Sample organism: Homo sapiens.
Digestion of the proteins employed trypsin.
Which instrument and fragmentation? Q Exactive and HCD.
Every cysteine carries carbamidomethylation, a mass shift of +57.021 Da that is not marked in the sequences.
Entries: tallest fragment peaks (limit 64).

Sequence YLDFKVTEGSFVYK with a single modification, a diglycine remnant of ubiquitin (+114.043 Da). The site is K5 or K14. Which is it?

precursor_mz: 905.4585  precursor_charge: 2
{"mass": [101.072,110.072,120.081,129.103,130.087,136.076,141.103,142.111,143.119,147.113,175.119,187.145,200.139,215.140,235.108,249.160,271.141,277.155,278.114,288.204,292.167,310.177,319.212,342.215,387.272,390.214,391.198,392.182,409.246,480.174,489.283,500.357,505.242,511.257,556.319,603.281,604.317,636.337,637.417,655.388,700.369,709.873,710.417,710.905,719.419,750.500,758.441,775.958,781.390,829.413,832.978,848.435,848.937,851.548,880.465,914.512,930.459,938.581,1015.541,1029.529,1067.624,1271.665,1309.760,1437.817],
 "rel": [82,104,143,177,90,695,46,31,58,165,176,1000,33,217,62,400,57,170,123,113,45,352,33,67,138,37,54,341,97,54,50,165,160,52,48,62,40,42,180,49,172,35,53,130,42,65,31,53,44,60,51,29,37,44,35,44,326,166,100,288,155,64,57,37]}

The ions y2 at 310.177, y8 at 930.459 and y9 at 1029.529 fit K5 and not K14. The modification is assigned to K5: YLDFK[GG]VTEGSFVYK.

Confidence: confident
Labelled peaks: 147.113 = y1 +K | 310.177 = y2 +Y | 409.246 = y3 +V | 556.319 = y4 +F | 700.369 = y6 +GS | 829.413 = y7 +E | 930.459 = y8 +T | 1029.529 = y9 +V | 1271.665 = y10 +K[GG] | 636.337 = y10²⁺ | 709.873 = y11²⁺ +F | 277.155 = b2 +YL | 392.182 = b3 +D | 781.390 = b5 +FK[GG] | 880.465 = b6 +V | 129.103 = y1-H2O | 130.087 = y1-NH3 | 292.167 = y2-H2O | 249.160 = a2 | 235.108 = internal-SF | 342.215 = internal-K[GG]V | 390.214 = internal-FK[GG] | 391.198 = internal-GSFV | 489.283 = internal-FK[GG]V | 505.242 = internal-DFK[GG] | 120.081 = imm. F | 136.076 = imm. Y